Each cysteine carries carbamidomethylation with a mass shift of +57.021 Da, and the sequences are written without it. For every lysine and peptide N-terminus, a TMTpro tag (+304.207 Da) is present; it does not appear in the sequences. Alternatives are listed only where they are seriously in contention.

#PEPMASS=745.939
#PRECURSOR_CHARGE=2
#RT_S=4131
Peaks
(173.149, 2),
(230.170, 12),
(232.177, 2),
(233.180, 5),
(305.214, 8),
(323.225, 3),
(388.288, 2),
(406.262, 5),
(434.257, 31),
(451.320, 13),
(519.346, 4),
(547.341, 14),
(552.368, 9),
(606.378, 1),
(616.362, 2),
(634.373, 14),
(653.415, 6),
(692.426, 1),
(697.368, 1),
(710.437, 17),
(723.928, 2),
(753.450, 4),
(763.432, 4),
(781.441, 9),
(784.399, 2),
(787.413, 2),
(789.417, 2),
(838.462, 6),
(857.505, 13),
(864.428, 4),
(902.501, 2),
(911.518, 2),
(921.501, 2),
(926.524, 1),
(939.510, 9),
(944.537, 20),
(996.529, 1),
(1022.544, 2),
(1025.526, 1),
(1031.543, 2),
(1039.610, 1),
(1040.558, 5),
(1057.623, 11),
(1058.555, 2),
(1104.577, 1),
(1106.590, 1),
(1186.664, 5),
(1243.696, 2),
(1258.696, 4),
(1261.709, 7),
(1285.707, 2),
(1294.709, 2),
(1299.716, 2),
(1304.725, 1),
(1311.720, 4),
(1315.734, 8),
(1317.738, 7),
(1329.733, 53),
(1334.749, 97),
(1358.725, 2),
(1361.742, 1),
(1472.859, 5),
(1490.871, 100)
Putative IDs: {"EISFGTTK": "confident, 99%"}
Molecular formula: C55[13C]14H113N11[15N]4O20 | Matched intensity: 55% | Bonds covered: 7 of 7 | Protein match: T-complex protein 1 subunit epsilon (Cct5, Q68FQ0) | Neutral mass: 1489.863 Da | Residues the ladder does not order: none
Peak annotations: 451.320 (y1+) | 552.368 (y2+) | 653.415 (y3+) | 710.437 (y4+) | 857.505 (y5+) | 944.537 (y6+) | 1057.623 (y7+) | 434.257 (b1+) | 547.341 (b2+) | 634.373 (b3+) | 781.441 (b4+) | 838.462 (b5+) | 939.510 (b6+) | 1040.558 (b7+) | 692.426 (y4-H2O+) | 926.524 (y6-H2O+) | 1039.610 (y7-H2O+) | 616.362 (b3-H2O+) | 763.432 (b4-H2O+) | 921.501 (b6-H2O+) | 1022.544 (b7-H2O+) | 406.262 (a1+) | 519.346 (a2+) | 606.378 (a3+) | 753.450 (a4+) | 911.518 (a6+) | 1490.871 (precursor+) | 305.214 (intact tag)

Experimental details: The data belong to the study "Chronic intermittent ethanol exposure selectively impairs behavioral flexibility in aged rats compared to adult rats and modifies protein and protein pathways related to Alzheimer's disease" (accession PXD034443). The analysed material came from Rattus norvegicus. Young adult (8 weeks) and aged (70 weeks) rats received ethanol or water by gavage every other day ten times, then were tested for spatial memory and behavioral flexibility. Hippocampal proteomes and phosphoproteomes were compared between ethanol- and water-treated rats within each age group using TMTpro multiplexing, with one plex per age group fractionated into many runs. Sample conditions: material: hippocampus; time: young adult (8 weeks old at start); tmt mix: ethanol gavage and water gavage rats; fraction: 8. The digesting enzyme was trypsin. Instrument of acquisition: Q Exactive HF.